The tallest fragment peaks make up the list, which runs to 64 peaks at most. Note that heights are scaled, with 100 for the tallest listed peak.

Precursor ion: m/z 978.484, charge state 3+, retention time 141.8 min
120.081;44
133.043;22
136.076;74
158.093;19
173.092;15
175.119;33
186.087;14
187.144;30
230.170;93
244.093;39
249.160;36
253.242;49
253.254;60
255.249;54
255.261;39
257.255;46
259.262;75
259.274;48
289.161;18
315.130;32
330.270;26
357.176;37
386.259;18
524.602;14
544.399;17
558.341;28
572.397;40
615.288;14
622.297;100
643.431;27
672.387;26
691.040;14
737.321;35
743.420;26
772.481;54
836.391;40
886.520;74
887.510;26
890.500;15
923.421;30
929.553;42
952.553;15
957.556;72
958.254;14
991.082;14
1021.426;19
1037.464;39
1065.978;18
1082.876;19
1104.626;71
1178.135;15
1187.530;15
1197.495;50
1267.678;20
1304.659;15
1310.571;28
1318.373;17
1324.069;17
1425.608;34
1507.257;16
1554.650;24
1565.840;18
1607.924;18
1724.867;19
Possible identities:
  TLK[+229.1629]AENAFYLQDIC[+57.0215]NSVDTTMNR	0.99
Elemental formula: C122[13C]4H202N33[15N]O42S2 | Intensity explained: 58% | Bonds covered: 17 of 22 | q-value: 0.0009 | Residues whose order the peaks leave open: T1-K3, L10-Q11, T19-M21
Ion assignments: 120.081 (F immonium); 133.043 (C(cam) immonium); 136.076 (Y immonium); 158.093 (y1-NH3); 175.119 (y1); 186.087 (int NA); 187.144 (a2); 230.170 (intact tag); 244.093 (int EN); 289.161 (y2); 315.130 (int AEN); 357.176 (int LQD); 544.399 (a3); 558.341 (int K[+229.1629]AE); 572.397 (b3); 622.297 (y5); 643.431 (b4); 672.387 (int K[+229.1629]AEN); 737.321 (y6); 772.481 (b5); 836.391 (y7); 886.520 (b6); 923.421 (y8); 957.556 (b7); 1037.464 (y9); 1104.626 (b8); 1197.495 (y10); 1267.678 (b9); 1310.571 (y11); 1425.608 (y12)

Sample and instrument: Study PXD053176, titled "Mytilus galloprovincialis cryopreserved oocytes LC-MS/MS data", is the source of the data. The sample material stems from Mytilus galloprovincialis. Conditions of this sample: material: oocytes; multiplexed conditions: seawater control, DMSO 1.5 M, ethylene glycol 1.5 M, each cryoprotectant with flash freezing or monitored slow freezing; fraction: 4. The peptides come from proteins digested with trypsin. Spectra were acquired on LTQ Orbitrap Elite.